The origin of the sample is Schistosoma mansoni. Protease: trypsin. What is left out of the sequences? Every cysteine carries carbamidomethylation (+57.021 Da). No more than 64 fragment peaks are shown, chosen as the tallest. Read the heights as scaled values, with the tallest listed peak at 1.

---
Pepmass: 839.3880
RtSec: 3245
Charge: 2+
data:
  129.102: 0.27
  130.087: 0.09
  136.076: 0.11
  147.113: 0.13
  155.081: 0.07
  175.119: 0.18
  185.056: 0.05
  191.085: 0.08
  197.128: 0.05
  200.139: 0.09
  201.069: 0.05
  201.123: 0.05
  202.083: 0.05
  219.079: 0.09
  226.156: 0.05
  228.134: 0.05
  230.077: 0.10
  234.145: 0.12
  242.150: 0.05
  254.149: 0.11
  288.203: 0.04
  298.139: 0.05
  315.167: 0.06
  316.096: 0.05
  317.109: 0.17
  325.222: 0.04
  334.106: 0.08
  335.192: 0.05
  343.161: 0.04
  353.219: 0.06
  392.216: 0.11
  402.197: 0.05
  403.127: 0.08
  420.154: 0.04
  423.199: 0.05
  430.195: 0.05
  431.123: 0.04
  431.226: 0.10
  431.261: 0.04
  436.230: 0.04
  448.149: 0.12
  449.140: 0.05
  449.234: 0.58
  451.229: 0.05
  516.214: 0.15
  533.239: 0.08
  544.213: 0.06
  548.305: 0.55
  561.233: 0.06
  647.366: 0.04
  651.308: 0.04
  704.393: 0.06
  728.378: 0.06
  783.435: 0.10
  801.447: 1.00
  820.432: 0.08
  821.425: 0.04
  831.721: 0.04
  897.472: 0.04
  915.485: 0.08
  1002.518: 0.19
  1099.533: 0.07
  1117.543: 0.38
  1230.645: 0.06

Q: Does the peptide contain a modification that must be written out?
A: None.

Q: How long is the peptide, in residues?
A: 17 residues long.

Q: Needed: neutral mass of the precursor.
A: 1676.761 Da, obtained as 2 × (m/z − 1.00728).

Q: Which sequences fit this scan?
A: MSDNIDSNPGVVGGTSK [very strong, 99%]

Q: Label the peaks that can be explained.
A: 147.113 -> y1, 234.145 -> y2, 335.192 -> y3, 392.216 -> y4, 449.234 -> y5, 548.305 -> y6, 647.366 -> y7, 704.393 -> y8, 801.447 -> y9, 915.485 -> y10, 1002.518 -> y11, 1117.543 -> y12, 219.079 -> b2, 334.106 -> b3, 448.149 -> b4, 561.233 -> b5, 129.102 -> y1-H2O, 130.087 -> y1-NH3, 431.226 -> y5-H2O, 783.435 -> y9-H2O, 897.472 -> y10-H2O, 1099.533 -> y12-H2O, 201.069 -> b2-H2O, 316.096 -> b3-H2O, 431.123 -> b4-NH3, 191.085 -> a2, 420.154 -> a4, 533.239 -> a5, 155.081 -> PG internal, 200.139 -> NI-CO internal, 202.083 -> SN internal, 228.134 -> NI internal, 230.077 -> DN internal, 254.149 -> PGV internal, 315.167 -> VGGT internal, 317.109 -> SDN internal, 343.161 -> DNI internal, 353.219 -> PGVV internal, 430.195 -> SDNI internal

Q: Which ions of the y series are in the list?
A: y1, y2, y3, y4, y5, y6, y7, y8, y9, y10, y11 and y12.

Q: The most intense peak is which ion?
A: The ion y9 gives the peak at m/z 801.447; it corresponds to the last 9 residues (PGVVGGTSK), charge 1+.

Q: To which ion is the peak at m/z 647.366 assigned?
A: It is y7 at m/z 647.366: the last 7 residues (VVGGTSK), charge 1+.

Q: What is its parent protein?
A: Ras-related protein Rab-3 (A0A5K4FFP1), residues 180 to 196.